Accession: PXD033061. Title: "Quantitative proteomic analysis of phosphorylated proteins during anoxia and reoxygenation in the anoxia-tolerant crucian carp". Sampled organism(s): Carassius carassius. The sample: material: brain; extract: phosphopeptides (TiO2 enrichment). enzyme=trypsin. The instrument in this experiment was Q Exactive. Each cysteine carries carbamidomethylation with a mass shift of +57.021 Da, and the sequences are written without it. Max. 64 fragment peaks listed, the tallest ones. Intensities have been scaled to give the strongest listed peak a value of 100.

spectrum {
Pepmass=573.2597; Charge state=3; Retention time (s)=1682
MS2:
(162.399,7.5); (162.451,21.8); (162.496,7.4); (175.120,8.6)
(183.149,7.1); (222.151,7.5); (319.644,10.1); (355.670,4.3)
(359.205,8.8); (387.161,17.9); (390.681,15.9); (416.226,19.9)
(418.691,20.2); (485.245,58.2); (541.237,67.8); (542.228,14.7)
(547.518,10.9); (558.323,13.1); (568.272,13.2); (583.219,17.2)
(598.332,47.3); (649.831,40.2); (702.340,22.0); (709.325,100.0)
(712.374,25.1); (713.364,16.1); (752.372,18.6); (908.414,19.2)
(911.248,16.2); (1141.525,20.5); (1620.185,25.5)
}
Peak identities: 175.120 (y(1)) | 319.644 (b(6)++) | 359.205 (y(3)) | 387.161 (b(3)) | 390.681 (b(8)++) | 416.226 (y(4)) | 485.245 (y(5)-H3PO4) | 541.237 (b(5)) | 568.272 (b(11)++) | 583.219 (y(5)) | 598.332 (y(6)-H3PO4) | 709.325 (b(7)) | 712.374 (y(7)-H3PO4) | 908.414 (b(9))
Shortlist:
  DRDPGPAAQNLS[Phospho]GPSR [probable]
Mods: phosphorylation on S12
Formula: C66H109N24O28P
Mass error: -0.5 ppm
Explained intensity: 61%
Bond coverage: 10 of 15
Source protein: Nonsense-mediated mRNA decay factor SMG9 (smg9, A0A6P6R6W1)
Protein positions: 23-38
Order not shown by the fragments: D1-D3, P4-G5, N10-L11, P14-S15